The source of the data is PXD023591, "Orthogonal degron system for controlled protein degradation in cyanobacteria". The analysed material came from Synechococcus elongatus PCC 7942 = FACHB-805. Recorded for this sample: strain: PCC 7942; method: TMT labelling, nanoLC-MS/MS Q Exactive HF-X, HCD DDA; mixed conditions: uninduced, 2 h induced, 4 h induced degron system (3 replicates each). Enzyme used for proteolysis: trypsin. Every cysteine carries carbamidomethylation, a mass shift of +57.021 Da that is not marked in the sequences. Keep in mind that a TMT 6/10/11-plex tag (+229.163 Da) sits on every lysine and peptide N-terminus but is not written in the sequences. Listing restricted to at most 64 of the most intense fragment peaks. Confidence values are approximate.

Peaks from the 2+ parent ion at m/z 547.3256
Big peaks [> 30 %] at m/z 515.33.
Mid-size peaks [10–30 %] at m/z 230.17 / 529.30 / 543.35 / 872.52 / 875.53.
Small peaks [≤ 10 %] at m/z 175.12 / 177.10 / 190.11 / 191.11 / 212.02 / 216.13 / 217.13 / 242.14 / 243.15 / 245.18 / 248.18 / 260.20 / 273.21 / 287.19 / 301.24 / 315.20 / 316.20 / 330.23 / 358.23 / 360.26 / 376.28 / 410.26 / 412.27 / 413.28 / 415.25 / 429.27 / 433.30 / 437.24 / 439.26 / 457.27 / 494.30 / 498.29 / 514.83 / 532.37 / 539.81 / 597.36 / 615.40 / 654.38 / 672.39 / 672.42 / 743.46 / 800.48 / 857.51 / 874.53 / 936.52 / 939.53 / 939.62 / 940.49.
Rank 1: GAGM[Oxidation]VGK [highly likely]
Modifications: oxidation on M4
Chemical formula: C41[13C]8H86N10[15N]2O13S
Calculated monoisotopic mass: 1092.6367 Da
Protein's organism: Synechococcus elongatus
Stretches of unproven order: none
Assigned peaks: 230.17 whole tag, 287.19 b1, 330.23 a2, 358.23 b2, 376.28 y1, 415.25 b3, 433.30 y2, 498.29 b4-CH4SO, 515.33 parent-CH4SO^2+, 532.37 y3, 597.36 b5-CH4SO, 615.40 y4-CH4SO, 654.38 b6-CH4SO, 672.42 y5-CH4SO, 743.46 y6-CH4SO